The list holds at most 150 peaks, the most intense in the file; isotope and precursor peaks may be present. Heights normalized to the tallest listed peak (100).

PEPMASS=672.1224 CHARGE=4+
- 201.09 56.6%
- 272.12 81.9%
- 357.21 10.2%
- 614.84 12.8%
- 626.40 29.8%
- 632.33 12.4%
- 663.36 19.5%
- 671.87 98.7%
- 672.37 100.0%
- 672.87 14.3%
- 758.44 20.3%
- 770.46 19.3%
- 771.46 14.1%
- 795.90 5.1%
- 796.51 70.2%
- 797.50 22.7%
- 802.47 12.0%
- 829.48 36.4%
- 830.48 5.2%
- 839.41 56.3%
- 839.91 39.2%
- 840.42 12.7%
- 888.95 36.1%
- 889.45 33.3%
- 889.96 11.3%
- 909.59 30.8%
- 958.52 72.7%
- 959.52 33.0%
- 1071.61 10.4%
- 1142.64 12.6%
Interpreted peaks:
int GIVS: 357.21
b6: 626.40
y5: 632.33
y14^2: 795.90
b8: 796.51
b8 isotope: 797.50
y15^2: 839.41
y15^2 isotope: 839.91
y15^2 2nd isotope: 840.42
y16^2: 888.95
y16^2 isotope: 889.45
y16^2 2nd isotope: 889.96
b9: 909.59
Possible peptides: {"RVVITGLGIVSC(+57.02)LGNDKATVTENLR": 0.90}
Modified residues: carbamidomethylation on C12
Formula: C114H201N35O37S
Calculated monoisotopic mass: 2684.4643 Da
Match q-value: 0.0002
Protein: 3-oxoacyl-[acyl-carrier-protein] synthase 1 (fabB, Q88FC3)
Residues: 3-27
Organism: Pseudomonas putida

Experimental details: Sample species: Pseudomonas putida KT2440. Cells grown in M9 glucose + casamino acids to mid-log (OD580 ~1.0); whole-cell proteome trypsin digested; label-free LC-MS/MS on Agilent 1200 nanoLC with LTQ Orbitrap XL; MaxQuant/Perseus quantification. Sample details: strain: PaW85 (KT2440 isogenic); material: whole cells; genotype: wild type; medium: M9 glucose + casamino acids; time: mid-log phase. Enzyme used for proteolysis: trypsin. Tandem mass spectra were obtained on LTQ Orbitrap XL.